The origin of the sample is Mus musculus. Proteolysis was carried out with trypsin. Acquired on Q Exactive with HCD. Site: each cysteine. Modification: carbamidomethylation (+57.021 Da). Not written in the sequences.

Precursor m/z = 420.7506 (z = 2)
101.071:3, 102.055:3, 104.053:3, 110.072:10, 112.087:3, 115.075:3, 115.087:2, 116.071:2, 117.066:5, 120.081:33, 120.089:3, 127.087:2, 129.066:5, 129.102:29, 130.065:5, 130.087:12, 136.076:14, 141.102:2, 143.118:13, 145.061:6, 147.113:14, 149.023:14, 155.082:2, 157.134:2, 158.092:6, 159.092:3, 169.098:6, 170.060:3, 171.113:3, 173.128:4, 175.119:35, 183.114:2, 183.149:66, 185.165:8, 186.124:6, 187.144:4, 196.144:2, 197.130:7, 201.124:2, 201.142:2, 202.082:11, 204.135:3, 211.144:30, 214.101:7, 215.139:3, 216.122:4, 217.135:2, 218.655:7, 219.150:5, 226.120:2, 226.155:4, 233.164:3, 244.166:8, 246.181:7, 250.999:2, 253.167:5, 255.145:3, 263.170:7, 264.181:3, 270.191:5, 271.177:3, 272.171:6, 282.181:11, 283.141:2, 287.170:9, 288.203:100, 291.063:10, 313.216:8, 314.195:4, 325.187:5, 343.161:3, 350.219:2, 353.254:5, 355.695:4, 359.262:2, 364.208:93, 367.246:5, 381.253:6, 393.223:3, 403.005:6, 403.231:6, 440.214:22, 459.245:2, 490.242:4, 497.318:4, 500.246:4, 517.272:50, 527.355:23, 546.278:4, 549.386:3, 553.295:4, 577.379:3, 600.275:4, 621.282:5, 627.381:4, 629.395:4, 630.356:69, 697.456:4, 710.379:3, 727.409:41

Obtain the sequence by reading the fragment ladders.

Since the precursor at m/z 420.7506 has charge 2+, its neutral mass is 839.487 Da.

Stepping through the y ions from the C-terminus, beginning from water plus a proton (19.018):
y1 175.119: +156.101 = R
y2 288.203: +113.084 = L/I
y3 403.231: +115.028 = D
y4 517.272: +114.041 = N
y5 630.356: +113.084 = L/I
y6 727.409: +97.053 = P
The whole peptide (MH+) lies 113.08 above the last y ion, matching L/I

Take a proton (1.007) as the start and read the b series from the N-terminus:
b2 211.144: +210.137 = a gap (could be L/I + P, in either order)
b(n) 553.295: +342.151 = a stretch of undetermined residues
Gap from the last b ion to MH+ - H2O: 269.19 = a gap (could be L/I + R, in either order)

Matched to LPLNDLR, 839.487 Da calc. These steps cannot tell L from I.

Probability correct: 99%
Identified fragments: 288.203 y2; 364.208 y6 2+; 630.356 y5; 183.149 a2; 517.272 y4; 727.409 y6; 175.119 y1; 211.144 b2; 440.214 internal PLND; 403.231 y3; 158.092 y1-NH3; 270.191 y2-H2O; 325.187 internal PLN; 553.295 b5; 355.695 y6-NH3 2+; 500.246 y4-NH3; 710.379 y6-NH3; 271.177 y2-NH3; 343.161 internal LND; 112.087 Imm-R-NH3